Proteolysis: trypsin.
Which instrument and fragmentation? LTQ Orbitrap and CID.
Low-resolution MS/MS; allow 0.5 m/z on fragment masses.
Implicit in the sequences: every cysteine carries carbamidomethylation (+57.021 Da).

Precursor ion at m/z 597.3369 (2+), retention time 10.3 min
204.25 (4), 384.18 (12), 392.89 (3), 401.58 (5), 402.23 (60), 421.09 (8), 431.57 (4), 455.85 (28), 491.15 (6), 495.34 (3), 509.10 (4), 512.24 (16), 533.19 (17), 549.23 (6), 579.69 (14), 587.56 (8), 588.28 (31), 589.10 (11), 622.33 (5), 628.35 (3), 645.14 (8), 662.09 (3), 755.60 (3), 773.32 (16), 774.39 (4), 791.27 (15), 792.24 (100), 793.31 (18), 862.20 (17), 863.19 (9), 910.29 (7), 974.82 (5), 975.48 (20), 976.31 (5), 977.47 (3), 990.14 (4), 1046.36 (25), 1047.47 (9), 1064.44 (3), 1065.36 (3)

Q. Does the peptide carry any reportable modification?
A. None to report.

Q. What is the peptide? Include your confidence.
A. {"GLLHKQDPTGK": 0.99}

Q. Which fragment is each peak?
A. 402.23: y4, 645.14: y6, 773.32: y7, 910.29: y8, 455.85: y8(2+), 512.24: y9(2+), 421.09: b4, 549.23: b5, 792.24: b7, 1047.47: b10, 384.18: y4-H2O, 588.28: p-H2O(2+), 793.31: b7 13C